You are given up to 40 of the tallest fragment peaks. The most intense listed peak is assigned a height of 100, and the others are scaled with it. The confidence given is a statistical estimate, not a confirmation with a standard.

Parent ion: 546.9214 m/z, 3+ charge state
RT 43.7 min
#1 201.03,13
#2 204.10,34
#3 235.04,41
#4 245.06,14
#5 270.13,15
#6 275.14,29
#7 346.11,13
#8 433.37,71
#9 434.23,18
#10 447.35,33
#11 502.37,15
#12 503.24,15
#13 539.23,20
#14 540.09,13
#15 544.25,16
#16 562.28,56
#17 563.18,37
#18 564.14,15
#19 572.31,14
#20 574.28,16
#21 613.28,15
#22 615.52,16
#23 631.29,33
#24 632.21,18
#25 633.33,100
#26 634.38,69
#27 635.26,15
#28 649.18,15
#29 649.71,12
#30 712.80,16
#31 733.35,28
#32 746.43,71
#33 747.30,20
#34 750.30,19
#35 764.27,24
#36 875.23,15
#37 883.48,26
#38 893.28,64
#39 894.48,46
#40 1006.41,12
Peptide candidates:
- DFKEEDELAESAAGK [high, 99%]
Elemental formula: C69H107N17O29
Theoretical neutral mass: 1637.7421 Da
Mass error: +0.2 ppm
Matched intensity: 63%
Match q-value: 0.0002
Neutral mass: 1637.742 Da
Peptide ends: one end was not made by the enzyme
Peak identities: 204.10: y2 +GK, 275.14: y3 +A, 346.11: y4 +A, 433.37: y5 +S, 562.28: y6 +E, 633.33: y7 +A, 746.43: y8 +L, 649.18: b5, 764.27: b6 +D, 893.28: b7 +E, 447.35: b7++, 1006.41: b8 +L, 539.23: b9++ +A, 544.25: y6-H2O, 245.06: b2-H2O, 631.29: b5-H2O, 235.04: a2, 434.23: y5 isotope, 894.48: b7 isotope

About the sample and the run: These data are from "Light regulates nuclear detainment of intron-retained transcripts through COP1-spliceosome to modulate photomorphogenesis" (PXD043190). Organism of origin: Arabidopsis thaliana. Sample details: genotype: DCS6 overexpression (YFP tag); treatment: immunoprecipitation bait DCS6 (YFP tag). Digested with trypsin. Instrument: Orbitrap Fusion; fragmentation: HCD. Fragment m/z values are accurate only to about 0.5.